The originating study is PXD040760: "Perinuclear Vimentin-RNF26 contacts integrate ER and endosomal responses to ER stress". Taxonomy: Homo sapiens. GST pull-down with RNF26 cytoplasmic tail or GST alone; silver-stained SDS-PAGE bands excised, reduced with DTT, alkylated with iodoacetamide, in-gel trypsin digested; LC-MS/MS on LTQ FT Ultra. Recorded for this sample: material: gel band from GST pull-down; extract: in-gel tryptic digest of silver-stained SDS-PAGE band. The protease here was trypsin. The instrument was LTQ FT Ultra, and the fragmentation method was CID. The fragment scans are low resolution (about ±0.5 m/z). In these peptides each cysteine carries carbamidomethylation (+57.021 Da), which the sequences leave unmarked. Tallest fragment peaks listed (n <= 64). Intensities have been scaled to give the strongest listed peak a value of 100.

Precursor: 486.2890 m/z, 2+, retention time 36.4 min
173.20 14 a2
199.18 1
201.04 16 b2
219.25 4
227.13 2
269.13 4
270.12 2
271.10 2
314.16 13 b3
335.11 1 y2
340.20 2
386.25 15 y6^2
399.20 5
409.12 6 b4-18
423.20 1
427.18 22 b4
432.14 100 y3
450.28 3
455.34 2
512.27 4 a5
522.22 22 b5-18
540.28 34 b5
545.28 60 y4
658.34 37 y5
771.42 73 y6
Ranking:
* TVLLLPCR - near certain, 99%
Modifications: only the fixed ones | Elemental formula: C43H78N12O11S | Calculated mass: 970.5634 Da | Precursor error: +0.1 ppm | Bond coverage: 5 of 7 | Protein match: E3 ubiquitin-protein ligase RNF26 (RNF26, Q9BY78) | Location: 389-396 | Organism: Homo sapiens | Residues the ladder does not order: T1-V2, C7-R8